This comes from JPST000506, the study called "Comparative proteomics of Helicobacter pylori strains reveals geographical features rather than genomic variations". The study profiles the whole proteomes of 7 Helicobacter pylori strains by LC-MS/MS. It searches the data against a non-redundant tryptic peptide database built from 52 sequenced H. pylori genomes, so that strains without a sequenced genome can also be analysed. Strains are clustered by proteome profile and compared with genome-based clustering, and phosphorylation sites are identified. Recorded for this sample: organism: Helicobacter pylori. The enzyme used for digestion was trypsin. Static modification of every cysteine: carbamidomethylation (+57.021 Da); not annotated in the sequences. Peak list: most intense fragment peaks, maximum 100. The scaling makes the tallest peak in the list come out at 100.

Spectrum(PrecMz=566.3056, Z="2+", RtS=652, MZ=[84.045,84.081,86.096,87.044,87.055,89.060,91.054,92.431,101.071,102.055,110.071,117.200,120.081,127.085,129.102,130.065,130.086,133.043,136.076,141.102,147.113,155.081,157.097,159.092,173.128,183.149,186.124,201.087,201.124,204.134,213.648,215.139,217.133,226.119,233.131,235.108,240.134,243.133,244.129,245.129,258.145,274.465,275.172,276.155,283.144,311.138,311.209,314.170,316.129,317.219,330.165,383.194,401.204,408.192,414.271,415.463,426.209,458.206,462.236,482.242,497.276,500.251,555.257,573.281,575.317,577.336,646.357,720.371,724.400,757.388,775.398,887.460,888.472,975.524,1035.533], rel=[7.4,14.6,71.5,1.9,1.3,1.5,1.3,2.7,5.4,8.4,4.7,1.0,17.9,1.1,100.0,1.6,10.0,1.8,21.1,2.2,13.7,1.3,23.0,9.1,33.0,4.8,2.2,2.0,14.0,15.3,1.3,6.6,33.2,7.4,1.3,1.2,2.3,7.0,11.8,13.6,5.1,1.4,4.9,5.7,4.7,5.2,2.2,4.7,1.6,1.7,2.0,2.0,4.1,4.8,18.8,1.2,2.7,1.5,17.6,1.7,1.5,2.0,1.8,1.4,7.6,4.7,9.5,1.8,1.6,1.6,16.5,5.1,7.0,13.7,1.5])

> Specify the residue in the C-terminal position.
K = lysine.

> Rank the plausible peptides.
1) GVSLEALWEK, probability 0.99

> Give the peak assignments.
[(84.045, "E-H2O immonium"), (84.081, "K-NH3 immonium"), (86.096, "L/I immonium"), (102.055, "E immonium"), (129.102, "a2"), (130.086, "y1-NH3"), (147.113, "y1"), (157.097, "b2"), (159.092, "W immonium"), (173.128, "int. SL-CO"), (201.087, "int. EA"), (201.124, "int. SL"), (215.139, "int. LE-CO"), (226.119, "b3-H2O"), (243.133, "int. LE"), (244.129, "b3"), (258.145, "y2-H2O"), (276.155, "y2"), (314.170, "int. LEA"), (316.129, "int. WE"), (330.165, "int. SLE"), (401.204, "int. SLEA"), (462.236, "y3"), (500.251, "int. EALW"), (575.317, "y4"), (646.357, "y5"), (757.388, "y6-H2O"), (775.398, "y6"), (888.472, "y7"), (975.524, "y8")]

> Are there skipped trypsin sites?
No missed cleavages.

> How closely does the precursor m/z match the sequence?
Theoretical m/z = 566.3059, thus error = -0.5 ppm.